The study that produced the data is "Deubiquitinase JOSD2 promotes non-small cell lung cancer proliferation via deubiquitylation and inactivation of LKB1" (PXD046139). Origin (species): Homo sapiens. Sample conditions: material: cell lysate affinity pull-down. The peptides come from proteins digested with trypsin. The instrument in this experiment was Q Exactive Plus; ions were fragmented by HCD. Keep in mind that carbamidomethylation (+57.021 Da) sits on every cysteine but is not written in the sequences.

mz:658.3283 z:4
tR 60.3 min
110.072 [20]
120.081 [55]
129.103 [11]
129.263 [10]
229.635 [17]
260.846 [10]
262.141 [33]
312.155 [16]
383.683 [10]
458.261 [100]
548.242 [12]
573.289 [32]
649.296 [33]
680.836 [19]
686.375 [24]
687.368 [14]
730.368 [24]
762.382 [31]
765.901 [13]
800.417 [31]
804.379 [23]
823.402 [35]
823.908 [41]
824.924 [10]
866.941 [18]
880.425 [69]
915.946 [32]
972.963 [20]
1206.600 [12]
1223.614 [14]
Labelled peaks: [(262.141, "y2"), (458.261, "y4"), (229.635, "y4²⁺"), (573.289, "y5"), (686.375, "y6"), (800.417, "y7"), (548.242, "b4"), (649.296, "b5"), (762.382, "b6"), (1223.614, "b10"), (680.836, "b11²⁺"), (730.368, "b12²⁺"), (765.901, "b13²⁺"), (823.402, "b14²⁺"), (880.425, "b15²⁺"), (915.946, "b16²⁺"), (972.963, "b17²⁺"), (129.103, "y1-H2O"), (1206.600, "b10-NH3"), (312.155, "internal-DPV"), (110.072, "immonium H"), (120.081, "immonium F"), (823.908, "b14²⁺ M+1")]
Possible peptides:
  DRFETIFSNLHVADNANLDPVDK 0.99
Monoisotopic mass: 2629.2772 Da
Precursor error: +2.6 ppm
Matched intensity: 88%
Bonds covered: 14 of 22
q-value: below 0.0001
Precursor neutral mass: 2629.284 Da
Order not shown by the fragments: D1-E4, F7-L10, P20-V21, D22-K23